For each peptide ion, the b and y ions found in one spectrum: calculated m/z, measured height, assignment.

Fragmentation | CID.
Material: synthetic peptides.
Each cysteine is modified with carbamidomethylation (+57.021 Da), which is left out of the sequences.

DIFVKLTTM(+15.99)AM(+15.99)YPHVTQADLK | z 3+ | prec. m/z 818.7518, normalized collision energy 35
> [260.197,45.36] = y2
> [302.179,2.71] = b5^2
> [338.187,0.69] = y6^2
> [375.224,7.16] = y3
> [376.187,47.78] = b3
> [409.245,2.95] = b7^2
> [446.261,4.75] = y4
> [456.251,7.04] = y8^2
> [475.255,26.27] = b4
> [504.777,19.93] = y9^2
> [533.286,6.22] = b9^2
> [574.320,7.49] = y5
> [586.309,15.04] = y10^2
> [603.350,15.70] = b5
> [642.322,12.74] = b11^2
> [659.827,9.31] = y11^2
> [675.367,27.32] = y6
> [695.345,18.27] = y12^2
> [716.434,36.18] = b6
> [768.863,22.85] = y13^2
> [772.380,7.96] = b13^2
> [774.436,23.55] = y7
> [869.911,82.23] = y15^2
> [890.444,25.54] = b15^2
> [911.495,13.40] = y8
> [918.529,11.76] = b8
> [926.453,100.00] = y16^2
> [940.968,6.57] = b16^2
> [1004.997,7.69] = b17^2
> [1008.547,82.28] = y9
> [1040.034,31.35] = y18^2
> [1040.516,31.35] = b18^2
> [1113.568,15.31] = y19^2
> [1136.602,13.92] = b10
> [1154.571,30.08] = b20^2
> [1170.110,3.08] = y20^2
> [1171.611,13.35] = y10
> [1283.637,10.60] = b11
> [1318.646,1.58] = y11
> [1389.683,3.14] = y12
> [1446.701,10.74] = b12
> [1536.719,0.70] = y13
> [1637.766,0.79] = y14

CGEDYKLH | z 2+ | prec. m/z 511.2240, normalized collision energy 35
> [156.077,62.06] = y1
> [218.059,25.76] = b2
> [269.161,30.32] = y2
> [280.663,3.50] = y4^2
> [338.177,4.20] = y5^2
> [347.102,66.11] = b3
> [397.256,32.37] = y3
> [402.698,4.53] = y6^2
> [431.209,15.89] = y7^2
> [433.689,3.94] = b7^2
> [462.129,60.45] = b4
> [560.319,95.80] = y4
> [625.192,19.53] = b5
> [675.346,82.42] = y5
> [753.287,18.19] = b6
> [804.389,39.84] = y6
> [861.410,19.25] = y7
> [866.371,100.00] = b7

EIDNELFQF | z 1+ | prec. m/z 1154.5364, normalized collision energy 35
> [358.161,1.04] = b3
> [441.213,4.69] = y3
> [472.204,12.10] = b4
> [554.297,7.28] = y4
> [601.246,24.02] = b5
> [683.340,2.37] = y5
> [714.330,34.89] = b6
> [797.383,4.91] = y6
> [861.399,53.66] = b7
> [912.410,5.99] = y7
> [989.457,100.00] = b8
> [1025.494,0.63] = y8

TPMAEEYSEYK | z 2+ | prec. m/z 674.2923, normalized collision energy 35
> [199.108,3.17] = b2
> [310.176,26.49] = y2
> [330.148,9.93] = b3
> [345.161,0.24] = y5^2
> [401.185,14.71] = b4
> [409.682,0.31] = y6^2
> [439.219,4.13] = y3
> [474.203,0.92] = y7^2
> [509.722,0.79] = y8^2
> [526.251,19.42] = y4
> [530.228,8.54] = b5
> [575.242,24.96] = y9^2
> [623.768,100.00] = y10^2
> [659.271,9.99] = b6
> [689.314,24.51] = y5
> [818.357,33.86] = y6
> [822.334,8.24] = b7
> [909.366,1.74] = b8
> [947.399,64.21] = y7
> [1018.436,63.43] = y8
> [1038.408,17.08] = b9
> [1149.477,39.23] = y9
> [1201.472,5.57] = b10
> [1246.530,2.55] = y10

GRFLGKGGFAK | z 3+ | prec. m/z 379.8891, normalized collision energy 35
> [147.113,18.44] = y1
> [181.103,0.26] = b3^2
> [183.113,1.06] = y3^2
> [214.130,7.60] = b2
> [218.150,4.91] = y2
> [240.134,1.83] = y5^2
> [266.156,2.94] = b5^2
> [304.182,8.31] = y6^2
> [330.203,11.32] = b6^2
> [332.692,18.62] = y7^2
> [358.714,17.55] = b7^2
> [365.218,12.83] = y3
> [387.224,3.85] = b8^2
> [389.235,2.65] = y8^2
> [422.240,14.45] = y4
> [460.759,19.69] = b9^2
> [462.769,8.07] = y9^2
> [474.282,49.73] = b4
> [479.261,100.00] = y5
> [496.277,31.30] = b10^2
> [531.304,82.86] = b5
> [540.819,3.85] = y10^2
> [607.356,3.75] = y6
> [659.399,15.88] = b6
> [664.378,5.04] = y7
> [716.420,1.27] = b7
> [773.442,2.14] = b8
> [777.462,0.24] = y8

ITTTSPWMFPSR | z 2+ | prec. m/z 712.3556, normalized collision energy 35
> [215.139,1.93] = b2
> [262.151,1.55] = y2
> [316.187,2.64] = b3
> [359.204,29.81] = y3
> [412.200,0.56] = y6^2
> [417.234,3.81] = b4
> [460.726,2.92] = y7^2
> [504.242,12.19] = y8^2
> [504.266,12.19] = b5
> [506.272,36.52] = y4
> [554.766,1.37] = y9^2
> [601.319,2.44] = b6
> [605.290,25.10] = y10^2
> [637.313,18.20] = y5
> [655.814,9.39] = y11^2
> [787.398,2.76] = b7
> [823.392,4.57] = y6
> [918.439,9.30] = b8
> [920.445,100.00] = y7
> [1007.477,29.69] = y8
> [1065.507,12.01] = b9
> [1108.524,9.94] = y9
> [1162.560,1.89] = b10
> [1209.572,16.80] = y10
> [1249.592,1.64] = b11
> [1310.620,1.18] = y11

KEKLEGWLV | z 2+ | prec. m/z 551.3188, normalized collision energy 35
> [231.170,14.84] = y2
> [250.166,0.20] = b4^2
> [258.145,3.27] = b2
> [343.198,0.85] = b6^2
> [386.240,6.52] = b3
> [417.250,1.17] = y3
> [422.750,1.78] = y7^2
> [436.237,7.81] = b7^2
> [487.271,1.51] = y8^2
> [492.779,100.00] = b8^2
> [499.324,14.61] = b4
> [603.314,1.81] = y5
> [628.366,20.13] = b5
> [685.388,5.20] = b6
> [716.398,2.50] = y6
> [844.493,8.37] = y7
> [871.467,31.45] = b7
> [973.535,14.71] = y8
> [984.551,7.90] = b8

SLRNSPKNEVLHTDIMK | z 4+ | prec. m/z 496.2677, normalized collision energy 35
> [147.113,3.98] = y1
> [179.116,0.35] = b3^2
> [196.122,0.35] = y3^2
> [201.123,5.15] = b2
> [236.137,1.08] = b4^2
> [278.153,4.20] = y2
> [286.490,15.64] = y7^3
> [304.160,2.22] = y5^2
> [319.513,2.11] = y8^3
> [328.180,3.30] = b6^2
> [342.849,5.04] = b9^3
> [357.224,4.06] = b3
> [372.689,12.87] = y6^2
> [391.237,16.43] = y3
> [392.227,7.49] = b7^2
> [400.541,8.27] = y10^3
> [429.231,17.83] = y7^2
> [443.239,3.03] = y11^3
> [449.249,7.52] = b8^2
> [459.253,20.46] = b12^3
> [471.267,4.51] = b4
> [475.590,7.98] = y12^3
> [504.601,2.07] = y13^3
> [506.264,3.84] = y4
> [513.770,22.19] = b9^2
> [531.278,100.00] = b14^3
> [542.615,2.85] = y14^3
> [543.287,9.59] = y9^2
> [558.299,24.17] = b5
> [563.304,42.33] = b10^2
> [568.972,43.80] = b15^3
> [594.649,4.93] = y15^3
> [600.308,10.55] = y10^2
> [607.312,36.18] = y5
> [612.653,22.46] = b16^3
> [619.846,23.02] = b11^2
> [632.344,7.01] = y16^3
> [655.352,4.17] = b6
> [664.356,1.92] = y11^2
> [688.376,7.15] = b12^2
> [738.900,0.86] = b13^2
> [744.371,11.02] = y6
> [756.398,1.65] = y13^2
> [783.447,5.66] = b7
> [796.413,8.00] = b14^2
> [813.419,0.57] = y14^2
> [852.955,20.47] = b15^2
> [857.455,3.02] = y7
> [897.490,0.48] = b8
> [918.475,0.26] = b16^2
> [956.523,0.21] = y8
> [1026.533,0.55] = b9
> [1085.566,0.33] = y9
> [1125.601,0.11] = b10
> [1199.609,0.20] = y10
> [1238.685,0.29] = b11

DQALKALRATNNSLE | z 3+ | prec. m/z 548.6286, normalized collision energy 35
> [244.093,0.72] = b2
> [261.145,3.80] = y2
> [314.177,0.13] = b6^2
> [315.130,0.53] = b3
> [348.177,0.54] = y3
> [370.719,0.12] = b7^2
> [428.214,0.53] = b4
> [448.769,0.96] = b8^2
> [452.728,3.16] = y8^2
> [462.219,11.00] = y4
> [509.270,0.39] = y9^2
> [534.812,0.66] = b10^2
> [556.309,0.10] = b5
> [576.262,0.36] = y5
> [591.833,1.43] = b11^2
> [627.346,0.72] = b6
> [648.855,2.66] = b12^2
> [665.378,0.47] = y12^2
> [677.310,0.43] = y6
> [692.371,26.98] = b13^2
> [700.896,2.95] = y13^2
> [740.430,20.72] = b7
> [748.347,1.94] = y7
> [748.913,100.00] = b14^2
> [764.926,0.18] = y14^2
> [896.531,0.08] = b8
> [904.448,0.04] = y8
> [967.568,0.05] = b9
> [1068.616,0.02] = b10
> [1182.659,0.15] = b11

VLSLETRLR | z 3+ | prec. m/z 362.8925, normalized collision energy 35
> [175.119,0.09] = y1
> [213.160,10.63] = b2
> [222.656,0.04] = y3^2
> [273.180,5.38] = y4^2
> [288.203,0.05] = y2
> [300.192,0.40] = b3
> [337.701,0.68] = y5^2
> [394.243,1.77] = y6^2
> [400.237,0.06] = b7^2
> [413.276,0.06] = b4
> [437.759,100.00] = y7^2
> [444.304,0.04] = y3
> [456.779,0.01] = b8^2
> [494.301,8.71] = y8^2
> [542.318,0.34] = b5
> [545.352,0.03] = y4
> [643.366,0.01] = b6
> [674.394,0.01] = y5

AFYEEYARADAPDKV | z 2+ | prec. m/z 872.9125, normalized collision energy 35
> [246.181,0.56] = y2
> [361.208,2.12] = y3
> [382.176,2.82] = b3
> [436.235,1.54] = y8^2
> [458.261,25.12] = y4
> [511.219,8.75] = b4
> [515.735,0.55] = b8^2
> [529.298,50.68] = y5
> [551.254,1.51] = b9^2
> [553.285,1.40] = y10^2
> [617.807,2.58] = y11^2
> [640.261,3.53] = b5
> [644.286,5.36] = b11^2
> [644.325,5.36] = y6
> [682.328,6.14] = y12^2
> [715.362,6.70] = y7
> [763.860,16.94] = y13^2
> [803.325,3.85] = b6
> [837.394,21.11] = y14^2
> [942.500,7.04] = y9
> [1030.463,10.13] = b8
> [1101.500,7.11] = b9
> [1105.564,9.05] = y10
> [1216.527,100.00] = b10
> [1234.606,9.21] = y11
> [1287.564,66.60] = b11
> [1363.649,4.44] = y12
> [1384.617,1.15] = b12
> [1499.644,16.63] = b13
> [1526.712,1.01] = y13